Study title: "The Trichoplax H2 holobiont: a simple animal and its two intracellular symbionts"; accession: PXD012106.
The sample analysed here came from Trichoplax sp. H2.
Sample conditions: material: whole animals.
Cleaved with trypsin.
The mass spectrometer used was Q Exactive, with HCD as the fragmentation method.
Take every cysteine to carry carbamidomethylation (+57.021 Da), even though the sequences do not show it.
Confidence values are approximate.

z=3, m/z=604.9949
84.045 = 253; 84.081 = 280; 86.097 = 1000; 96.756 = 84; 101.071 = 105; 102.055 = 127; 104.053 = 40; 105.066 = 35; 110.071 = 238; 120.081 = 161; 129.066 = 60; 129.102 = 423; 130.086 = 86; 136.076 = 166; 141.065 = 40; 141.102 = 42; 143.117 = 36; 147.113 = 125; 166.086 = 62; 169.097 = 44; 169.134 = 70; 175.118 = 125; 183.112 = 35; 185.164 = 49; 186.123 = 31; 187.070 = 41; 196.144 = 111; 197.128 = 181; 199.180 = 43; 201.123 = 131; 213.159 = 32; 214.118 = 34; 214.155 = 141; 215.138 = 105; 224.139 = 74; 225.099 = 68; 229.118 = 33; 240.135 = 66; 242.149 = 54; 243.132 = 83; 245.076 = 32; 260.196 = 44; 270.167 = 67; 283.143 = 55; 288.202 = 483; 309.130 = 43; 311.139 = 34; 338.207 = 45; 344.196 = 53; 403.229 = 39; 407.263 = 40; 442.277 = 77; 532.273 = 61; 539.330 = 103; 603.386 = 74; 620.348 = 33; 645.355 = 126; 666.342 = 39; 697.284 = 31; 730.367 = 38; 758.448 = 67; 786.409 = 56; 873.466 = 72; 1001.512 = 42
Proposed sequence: QLLEAEKQDLLEDLR
Confidence: 0.99
Also possible: none close
Elemental formula: C78H133N21O28
Theoretical neutral mass: 1811.9629 Da
Mass error: -0.0 ppm
Intensity explained: 46%
Bond coverage: 7 of 14
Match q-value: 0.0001
From protein: EH domain-containing protein (TRIADDRAFT_25492, B3RY77)
Position in protein: 265-279
Residues whose order the peaks leave open: Q1-L2, L3-Q8, D9-L10
Fragment assignments:
175.118,y1
288.202,y2
403.229,y3
532.273,y4
645.355,y5
873.466,y7
786.409,y13²⁺
242.149,b2
224.139,b2-H2O
338.207,b3-NH3
666.342,b6-H2O
101.071,a1
214.155,a2
84.045,imm. E-H2O
84.081,imm. K-NH3
86.097,imm. L/I
102.055,imm. E